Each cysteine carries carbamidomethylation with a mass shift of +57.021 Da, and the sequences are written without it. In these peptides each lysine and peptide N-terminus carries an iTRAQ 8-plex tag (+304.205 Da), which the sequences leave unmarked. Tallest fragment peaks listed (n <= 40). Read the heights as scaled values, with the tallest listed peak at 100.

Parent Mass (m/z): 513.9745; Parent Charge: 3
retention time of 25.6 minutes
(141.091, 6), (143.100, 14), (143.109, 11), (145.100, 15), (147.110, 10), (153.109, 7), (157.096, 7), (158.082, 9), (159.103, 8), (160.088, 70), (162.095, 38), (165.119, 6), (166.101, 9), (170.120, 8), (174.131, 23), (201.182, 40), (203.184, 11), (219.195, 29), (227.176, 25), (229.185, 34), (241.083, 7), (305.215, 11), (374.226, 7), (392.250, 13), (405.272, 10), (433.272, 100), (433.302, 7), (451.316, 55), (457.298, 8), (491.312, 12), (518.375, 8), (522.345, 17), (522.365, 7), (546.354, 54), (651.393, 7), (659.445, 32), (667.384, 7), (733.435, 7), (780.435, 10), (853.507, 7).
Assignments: {"451.316": "y1 +K", "392.250": "b1 +S", "491.312": "b2 +V", "733.435": "b4 +IE", "305.215": "intact tag"}
Candidate peptides:
* SVIEENIK [high, 90%]
Cleavages seen: 4 of 7; Organism: Mus musculus

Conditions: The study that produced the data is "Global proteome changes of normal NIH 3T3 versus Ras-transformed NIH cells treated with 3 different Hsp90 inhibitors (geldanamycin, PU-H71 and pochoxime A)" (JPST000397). The sample under study is from Mus musculus. Protease for the digest: trypsin. Tandem mass spectra were obtained on TripleTOF 5600.